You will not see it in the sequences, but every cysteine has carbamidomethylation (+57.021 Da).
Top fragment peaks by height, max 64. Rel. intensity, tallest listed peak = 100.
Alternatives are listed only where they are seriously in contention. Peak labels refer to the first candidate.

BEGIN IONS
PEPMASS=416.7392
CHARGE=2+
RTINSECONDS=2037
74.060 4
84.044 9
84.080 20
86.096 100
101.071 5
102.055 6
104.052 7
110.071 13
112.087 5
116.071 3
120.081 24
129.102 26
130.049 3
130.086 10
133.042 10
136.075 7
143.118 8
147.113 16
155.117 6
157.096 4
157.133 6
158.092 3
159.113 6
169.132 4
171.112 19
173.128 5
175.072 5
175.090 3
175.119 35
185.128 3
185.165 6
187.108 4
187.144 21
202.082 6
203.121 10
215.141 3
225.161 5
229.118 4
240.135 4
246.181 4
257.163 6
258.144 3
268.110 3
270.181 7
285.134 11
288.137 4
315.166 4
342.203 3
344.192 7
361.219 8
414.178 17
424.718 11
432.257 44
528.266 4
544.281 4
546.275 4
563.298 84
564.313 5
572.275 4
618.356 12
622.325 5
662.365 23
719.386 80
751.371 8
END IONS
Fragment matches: 175.12: y1+ +R, 361.22: y3+ +SV, 432.26: y4+ +A, 563.30: y5+ +M, 662.37: y6+ +V, 719.39: y7+ +G, 171.11: b2+ +LG, 270.18: b3+ +V, 158.09: y1-NH3+, 257.16: y2-NH3+, 344.19: y3-NH3+, 546.28: y5-NH3+, 143.12: a2+, 129.10: internal-GV-CO, 157.10: internal-GV, 159.11: internal-SV-CO, 187.11: internal-SV, 240.14: internal-ASV-H2O, 258.14: internal-ASV, 288.14: internal-GVM, 86.10: imm(L/I), 104.05: imm(M), 112.09: imm(R-NH3)
Leading candidate: LGVMASVR (confidence 0.99)
Mods: none; Monoisotopic mass: 831.4637 Da; Mass error: +0.2 ppm; Matched intensity: 61%; Cleavages seen: 6 of 7; Source protein: Uncharacterized protein (TGME49_287180, S8F8A7); Protein's organism: Toxoplasma gondii; Measured neutral mass: 831.464 Da

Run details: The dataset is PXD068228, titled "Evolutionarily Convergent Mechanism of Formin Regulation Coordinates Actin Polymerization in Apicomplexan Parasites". The sample under study is from Toxoplasma gondii ME49. Conditions of this sample: strain: ME49; extract: in-gel tryptic digest. The digest was prepared with trypsin. Run on Orbitrap Eclipse.